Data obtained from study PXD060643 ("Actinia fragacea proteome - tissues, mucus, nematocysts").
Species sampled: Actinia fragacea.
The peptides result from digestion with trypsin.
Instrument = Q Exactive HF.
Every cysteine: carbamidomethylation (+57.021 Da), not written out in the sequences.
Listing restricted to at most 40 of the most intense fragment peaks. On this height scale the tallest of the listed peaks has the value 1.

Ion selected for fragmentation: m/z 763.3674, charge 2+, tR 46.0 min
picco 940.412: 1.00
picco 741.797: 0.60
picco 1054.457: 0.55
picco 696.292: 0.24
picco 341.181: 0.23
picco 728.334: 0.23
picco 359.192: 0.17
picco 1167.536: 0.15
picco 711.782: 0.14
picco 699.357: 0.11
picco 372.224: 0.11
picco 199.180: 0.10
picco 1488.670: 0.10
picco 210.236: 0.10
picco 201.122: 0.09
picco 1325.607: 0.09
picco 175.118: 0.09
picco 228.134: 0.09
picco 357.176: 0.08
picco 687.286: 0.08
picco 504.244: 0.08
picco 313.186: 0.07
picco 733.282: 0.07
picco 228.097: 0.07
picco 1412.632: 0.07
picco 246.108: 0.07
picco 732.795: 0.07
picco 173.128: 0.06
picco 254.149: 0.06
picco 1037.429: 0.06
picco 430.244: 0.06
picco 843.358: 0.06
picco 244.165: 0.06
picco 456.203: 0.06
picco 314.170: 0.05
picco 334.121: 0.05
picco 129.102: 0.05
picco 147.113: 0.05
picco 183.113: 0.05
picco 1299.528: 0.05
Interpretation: ISGTINPDFNYER
Reliability: 99%
PTMs: none
Formula: C67H100N18O23
Theoretical neutral mass: 1524.7209 Da
Error: -0.4 ppm
Cleavages seen: 8 of 12
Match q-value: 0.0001
Protein match: Kinesin-like protein 6 (LOC116289097, A0A6P8H8L1)
Peak assignments: 173.128 a2 | 175.118 y1 | 183.113 b2-18 | 201.122 b2 | 228.097 int. SGT-18 | 228.134 int. IN | 246.108 int. SGT | 341.181 b4-18 | 359.192 b4 | 728.334 y5 | 843.358 y6 | 940.412 y7 | 1037.429 y8-17 | 1054.457 y8 | 1167.536 y9 | 1325.607 y11 | 1412.632 y12